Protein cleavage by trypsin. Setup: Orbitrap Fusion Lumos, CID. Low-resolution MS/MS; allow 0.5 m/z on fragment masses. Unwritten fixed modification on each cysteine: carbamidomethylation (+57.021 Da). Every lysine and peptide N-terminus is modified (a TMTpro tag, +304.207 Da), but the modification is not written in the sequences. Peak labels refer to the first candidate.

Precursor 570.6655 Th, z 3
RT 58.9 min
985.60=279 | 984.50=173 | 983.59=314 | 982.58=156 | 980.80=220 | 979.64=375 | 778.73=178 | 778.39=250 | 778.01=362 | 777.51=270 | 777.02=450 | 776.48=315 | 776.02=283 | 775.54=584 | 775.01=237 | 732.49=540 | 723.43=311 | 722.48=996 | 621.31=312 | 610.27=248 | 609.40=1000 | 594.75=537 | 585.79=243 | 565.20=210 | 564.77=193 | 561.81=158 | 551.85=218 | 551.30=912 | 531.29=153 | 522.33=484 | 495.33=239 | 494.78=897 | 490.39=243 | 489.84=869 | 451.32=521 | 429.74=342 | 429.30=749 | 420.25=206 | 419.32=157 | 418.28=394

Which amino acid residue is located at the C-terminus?
The residue is lysine (K).

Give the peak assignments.
- y1, 451.32
- y2, 522.33
- y3, 609.40
- y4, 722.48
- b5++, 429.30
- b6++, 494.78
- b7++, 551.30
- b8++, 594.75
- b5-H2O++, 420.25
- b8-H2O++, 585.79
- p-H2O+++, 564.77
- y3 M+1, 610.27
- y4 M+1, 723.43

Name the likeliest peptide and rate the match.
QSLSHMLSAK
Certainty: 99%

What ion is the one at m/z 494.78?
The signal at m/z 494.78 corresponds to b6++, namely the first 6 residues (QSLSHM), charge 2+.

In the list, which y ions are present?
y1, y2, y3 and y4.

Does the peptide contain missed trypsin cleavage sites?
It has none.

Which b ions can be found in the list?
b5, b6, b7 and b8.